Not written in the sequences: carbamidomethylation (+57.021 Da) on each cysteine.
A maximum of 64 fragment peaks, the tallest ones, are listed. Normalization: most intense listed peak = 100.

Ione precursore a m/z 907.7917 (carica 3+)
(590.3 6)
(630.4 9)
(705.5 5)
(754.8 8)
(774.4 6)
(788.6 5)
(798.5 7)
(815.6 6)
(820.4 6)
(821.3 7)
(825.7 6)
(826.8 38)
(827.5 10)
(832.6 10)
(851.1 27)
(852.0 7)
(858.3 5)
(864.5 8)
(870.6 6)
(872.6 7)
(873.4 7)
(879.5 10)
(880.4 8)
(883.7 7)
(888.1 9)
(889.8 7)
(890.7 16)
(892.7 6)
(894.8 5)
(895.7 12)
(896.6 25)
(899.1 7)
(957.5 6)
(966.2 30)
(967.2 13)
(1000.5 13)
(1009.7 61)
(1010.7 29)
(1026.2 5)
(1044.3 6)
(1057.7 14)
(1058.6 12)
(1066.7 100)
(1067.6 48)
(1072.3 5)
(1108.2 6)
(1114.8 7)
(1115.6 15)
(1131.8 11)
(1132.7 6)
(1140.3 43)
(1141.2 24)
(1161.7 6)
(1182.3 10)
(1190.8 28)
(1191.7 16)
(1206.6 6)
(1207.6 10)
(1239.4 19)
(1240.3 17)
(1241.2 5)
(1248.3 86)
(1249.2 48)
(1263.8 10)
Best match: LIDTFNSETPEEVMALTSLPEKEK (90%)
Modified residues: none
Precursor mass error: +2.4 ppm
Intensity explained: 44%
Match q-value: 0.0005
From protein: CD82 antigen (CGI_10023435, K1QZN2)
Protein positions: 18-41
Protein's organism: Magallana gigas
Neutral mass: 2720.353 Da
Order not fixed by the main ion series: E8-T9, P10-M14, A15-L19, P20-K24
Labelled peaks:
590.3  b5+
630.4  y5+
774.4  b7-NH3+
832.6  y22+++
851.1  y15++
966.2  y17++
1000.5  y18-H2O++
1009.7  y18++
1057.7  y19-H2O++
1066.7  y19++
1115.6  y10+
1140.3  y20++
1190.8  y21++
1248.3  y22++

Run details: In terms of species, the sample is from Magallana gigas. Recorded for this sample: material: gill mitochondria; extract: phosphoprotein-enriched mitochondrial proteins. Protease used: trypsin. Fragment masses are of low resolution, good to about 0.5 m/z.